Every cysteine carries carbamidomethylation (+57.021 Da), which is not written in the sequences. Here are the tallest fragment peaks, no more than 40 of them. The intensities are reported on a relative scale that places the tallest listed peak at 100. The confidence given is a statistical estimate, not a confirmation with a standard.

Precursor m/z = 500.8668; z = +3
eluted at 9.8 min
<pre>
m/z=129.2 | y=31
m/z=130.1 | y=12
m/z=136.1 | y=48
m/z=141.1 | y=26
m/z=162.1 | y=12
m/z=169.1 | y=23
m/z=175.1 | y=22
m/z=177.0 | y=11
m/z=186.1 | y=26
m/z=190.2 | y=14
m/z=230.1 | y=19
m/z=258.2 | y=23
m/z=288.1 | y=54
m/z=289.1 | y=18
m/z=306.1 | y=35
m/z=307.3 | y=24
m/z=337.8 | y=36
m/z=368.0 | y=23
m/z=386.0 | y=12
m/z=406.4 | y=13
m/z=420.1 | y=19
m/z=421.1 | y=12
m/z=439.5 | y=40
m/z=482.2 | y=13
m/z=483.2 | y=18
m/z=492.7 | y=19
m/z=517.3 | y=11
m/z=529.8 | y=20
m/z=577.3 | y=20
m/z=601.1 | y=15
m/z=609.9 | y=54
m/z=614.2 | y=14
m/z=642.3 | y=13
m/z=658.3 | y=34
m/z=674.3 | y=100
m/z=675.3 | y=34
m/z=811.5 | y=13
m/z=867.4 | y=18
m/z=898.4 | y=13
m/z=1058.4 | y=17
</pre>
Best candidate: ANPCCSHPCQNR
Confidence: 0.99
Competing matches: none
Mods: only the fixed ones | Molecular formula: C56H89N23O20S3 | Matched intensity: 48% | Cleavages seen: 8 of 11 | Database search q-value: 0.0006 | Protein: Prostaglandin G/H synthase 2 (PTGS2, P35354) | Observed mass: 1499.579 Da | Termini: one end was not made by the enzyme | Residues whose order the peaks leave open: A1-N2, C9-N11
Peak labels:
- 175.1: y1
- 577.3: y4
- 674.3: y5
- 337.8: y5²⁺
- 811.5: y6
- 406.4: y6²⁺
- 898.4: y7
- 1058.4: y8
- 529.8: y8²⁺
- 609.9: y9²⁺
- 658.3: y10²⁺
- 439.5: y10³⁺
- 186.1: b2
- 169.1: b2-NH3
- 675.3: y5 13C

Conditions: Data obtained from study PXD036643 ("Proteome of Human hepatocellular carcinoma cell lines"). This one is from Homo sapiens. Recorded for this sample: run type: fraction series; strain: HCCLM3; material: cultured cells; health: hepatocellular carcinoma; medium: DMEM with 10% fetal bovine serum; extract: whole-cell lysate tryptic peptides, high-pH reversed-phase fractionated; fraction: 1. Digestion enzyme: trypsin. Setup: Q Exactive HF, HCD. Fragments were measured at unit resolution, so match them within 0.5 m/z.